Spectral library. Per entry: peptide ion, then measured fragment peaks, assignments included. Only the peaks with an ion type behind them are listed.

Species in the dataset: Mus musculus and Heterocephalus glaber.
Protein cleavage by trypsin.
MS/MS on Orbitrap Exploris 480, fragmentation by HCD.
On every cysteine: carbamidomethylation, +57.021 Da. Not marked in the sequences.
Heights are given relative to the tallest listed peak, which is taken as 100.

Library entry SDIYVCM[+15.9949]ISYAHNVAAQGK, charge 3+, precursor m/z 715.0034
129.1026   32% [y1-18]
136.0761   91% [immonium Y]
203.0664   53% [b2]
204.1345   54% [y2]
316.1506   94% [b3]
332.1935   28% [y3]
403.2312   40% [y4]
407.1425   25% [int VCM[+15.9949]]
421.1575   24% [int CM[+15.9949]I]
451.2198   23% [a4]
474.2729   47% [y5]
479.2164   25% [b4]
629.8319   25% [y12^2+]
687.3895   42% [y7]
703.3534   26% [y13^2+]
751.3735   76% [y14-64^2+]
783.3635   95% [y14^2+]
800.8984   33% [y15-64^2+]
824.4410   61% [y8]
832.9117   53% [y15^2+]
895.4845   55% [y9]
914.4402   33% [y16^2+]
1028.4924   60% [y18^2+]
1058.5453   46% [y10]
1145.5684   100% [y11]
Certainty: near certain

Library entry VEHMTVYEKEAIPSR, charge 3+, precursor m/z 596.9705
110.0714   47% [immonium H]
136.0763   25% [immonium Y]
175.1196   18% [y1]
201.1238   21% [a2]
229.1182   10% [b2]
267.1093   15% [int EH]
269.1084   19% [int HM]
342.1790   23% [y3-17]
359.2053   76% [y3]
366.1764   37% [b3]
400.7370   12% [y7^2+]
469.2245   9% [int HMTV]
472.2878   30% [y4]
520.9341   41% [y13^3+]
543.3246   86% [y5]
546.7916   9% [y9^2+]
580.2664   18% [b5-18]
646.8515   12% [y11^2+]
654.3566   9% [y6-18]
672.3677   100% [y6]
679.3377   11% [b6-18]
697.3365   16% [b6]
703.8621   11% [y12-17^2+]
712.3709   15% [y12^2+]
780.8997   18% [y13^2+]
800.4667   33% [y7]
860.4099   15% [b7]
929.5175   22% [y8]
989.4430   11% [b8]
1092.5824   23% [y9]
1191.6510   6% [y10]
1292.6985   13% [y11]
Certainty: near certain

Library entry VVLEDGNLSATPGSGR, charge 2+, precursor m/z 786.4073
171.1493   41% [a2]
199.1448   67% [b2]
215.1394   8% [int LE-28]
243.1333   12% [int LE]
312.2298   11% [b3]
342.2059   12% [int VLE]
358.1640   14% [int LED]
473.2475   100% [y5]
574.2935   28% [y6]
645.3300   48% [y7]
732.3643   98% [y8]
840.4490   9% [b8]
845.4561   37% [y9]
959.4949   17% [y10]
1016.5171   51% [y11]
1114.5143   9% [y12-17]
1131.5331   62% [y12]
1260.5792   56% [y13]
1373.6704   33% [y14]
Certainty: near certain

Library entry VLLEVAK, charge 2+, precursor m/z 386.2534
129.1023   57% [y1-18]
147.1131   54% [y1]
185.1655   100% [a2]
218.1510   28% [y2]
317.2209   37% [y3]
446.2577   35% [y4]
559.3472   81% [y5]
672.4347   59% [y6]
Certainty: near certain

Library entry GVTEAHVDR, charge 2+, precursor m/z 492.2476
129.1024   100% [a2]
157.0968   14% [b2]
175.1190   17% [y1]
203.1042   7% [int TE-28]
231.0969   7% [int TE]
299.1589   8% [y5^2+]
387.1875   6% [b4]
389.2153   13% [y3]
414.2040   22% [y7^2+]
526.2712   17% [y4]
597.3092   32% [y5]
726.3566   17% [y6]
827.4021   37% [y7]
Certainty: near certain